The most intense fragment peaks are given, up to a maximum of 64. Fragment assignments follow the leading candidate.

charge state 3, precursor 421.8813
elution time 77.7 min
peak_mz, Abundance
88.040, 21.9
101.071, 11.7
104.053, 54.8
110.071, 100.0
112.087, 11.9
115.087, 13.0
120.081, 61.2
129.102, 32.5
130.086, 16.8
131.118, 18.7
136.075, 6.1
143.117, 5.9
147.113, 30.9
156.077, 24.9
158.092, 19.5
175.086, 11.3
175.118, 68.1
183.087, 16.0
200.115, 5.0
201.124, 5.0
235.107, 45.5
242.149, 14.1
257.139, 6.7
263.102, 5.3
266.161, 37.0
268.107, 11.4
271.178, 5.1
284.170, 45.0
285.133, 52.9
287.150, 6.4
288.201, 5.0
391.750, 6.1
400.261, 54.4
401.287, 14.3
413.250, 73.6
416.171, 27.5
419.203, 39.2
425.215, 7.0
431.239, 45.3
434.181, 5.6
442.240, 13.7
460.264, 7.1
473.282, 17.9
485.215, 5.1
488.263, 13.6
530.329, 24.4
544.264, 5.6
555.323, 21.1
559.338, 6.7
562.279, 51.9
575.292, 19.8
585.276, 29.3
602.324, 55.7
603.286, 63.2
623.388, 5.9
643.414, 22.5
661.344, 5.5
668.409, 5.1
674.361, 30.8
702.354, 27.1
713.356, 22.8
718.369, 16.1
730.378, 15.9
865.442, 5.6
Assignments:
- y1, 147.11
- y2, 284.17
- y3, 431.24
- y4, 562.28
- y5, 661.34
- b2, 263.10
- b3, 419.20
- b5, 603.29
- b6, 702.35
- y1-H2O, 129.10
- y1-NH3, 130.09
- y2-H2O, 266.16
- b5-H2O, 585.28
- a1, 88.04
- a2, 235.11
- a5, 575.29
- a6, 674.36
- internal FH-CO, 257.14
- internal FH, 285.13
- internal MFH, 416.17
- internal FRPS, 488.26
- M immonium, 104.05
- H immonium, 110.07
- R-NH3 immonium, 112.09
- F immonium, 120.08
Call: DFRPSVMFHK, 99%
Mods: none
Theoretical neutral mass: 1262.6230 Da
Error: -0.7 ppm
Intensity explained: 57%
Backbone bonds with an ion: 7 of 9
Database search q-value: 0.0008
Peptide ends: one end was not made by the enzyme
Order not shown by the fragments: D1-F2, P4-S5

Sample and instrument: For digestion, trypsin was used. Tandem mass spectra were obtained on Q Exactive Plus.